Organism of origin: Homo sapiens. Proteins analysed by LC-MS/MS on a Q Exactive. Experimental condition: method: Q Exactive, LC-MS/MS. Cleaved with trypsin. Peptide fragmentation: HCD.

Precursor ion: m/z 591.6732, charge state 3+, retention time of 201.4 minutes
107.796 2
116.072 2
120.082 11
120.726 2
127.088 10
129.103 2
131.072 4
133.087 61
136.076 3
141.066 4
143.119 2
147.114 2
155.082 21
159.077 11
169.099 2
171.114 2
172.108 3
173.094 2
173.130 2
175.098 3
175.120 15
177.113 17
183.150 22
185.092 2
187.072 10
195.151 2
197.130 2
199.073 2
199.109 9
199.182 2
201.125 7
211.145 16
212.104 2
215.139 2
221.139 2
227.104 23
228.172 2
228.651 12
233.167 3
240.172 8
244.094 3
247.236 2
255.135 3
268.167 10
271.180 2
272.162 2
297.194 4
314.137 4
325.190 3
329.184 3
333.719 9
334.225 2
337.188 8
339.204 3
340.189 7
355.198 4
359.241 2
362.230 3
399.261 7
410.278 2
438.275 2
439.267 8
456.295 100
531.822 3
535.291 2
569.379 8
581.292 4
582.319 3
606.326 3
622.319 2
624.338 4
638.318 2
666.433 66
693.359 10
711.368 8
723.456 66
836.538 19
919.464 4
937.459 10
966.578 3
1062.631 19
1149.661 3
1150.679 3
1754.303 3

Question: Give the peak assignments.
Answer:
| m/z | ion |
|---|---|
| 175.12 | y1 |
| 359.24 | y3 |
| 456.30 | y4 |
| 228.65 | y4++ |
| 569.38 | y5 |
| 666.43 | y6 |
| 333.72 | y6++ |
| 723.46 | y7 |
| 362.23 | y7++ |
| 836.54 | y8 |
| 1062.63 | y10 |
| 531.82 | y10++ |
| 1149.66 | y11 |
| 187.07 | b2 |
| 624.34 | b7 |
| 711.37 | b8 |
| 937.46 | b10 |
| 271.18 | y2-NH3 |
| 439.27 | y4-NH3 |
| 606.33 | b7-H2O |
| 693.36 | b8-H2O |
| 919.46 | b10-H2O |
| 159.08 | a2 |
| 272.16 | a3 |
| 127.09 | int. GP-CO |
| 143.12 | int. LG-CO |
| 155.08 | int. GP |
| 169.10 | int. PA |
| 171.11 | int. LG |
| 173.13 | int. LS-CO |
| 183.15 | int. PL-CO |
| 185.09 | int. SP |
| 199.11 | int. PE-CO |
| 201.13 | int. LS |
| 211.15 | int. PL |
| 212.10 | int. GPG |
| 227.10 | int. PE |
| 268.17 | int. LGP |
| 314.14 | int. SPE |
| 325.19 | int. LGPG |
| 339.20 | int. ALGP |
| 340.19 | int. PEL |
| 355.20 | int. PGLS |
| 581.29 | int. PGLSPE |

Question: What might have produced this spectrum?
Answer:
  N[+0.9840]ALGPGLSPELGPLPALR [secure, 99%]

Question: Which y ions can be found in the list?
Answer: y1, y3, y4, y5, y6, y7, y8, y10 and y11.

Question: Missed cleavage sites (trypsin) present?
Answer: None were missed.

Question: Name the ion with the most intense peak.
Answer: The ion y4 accounts for m/z 456.295: the last 4 residues (PALR), charge 1+.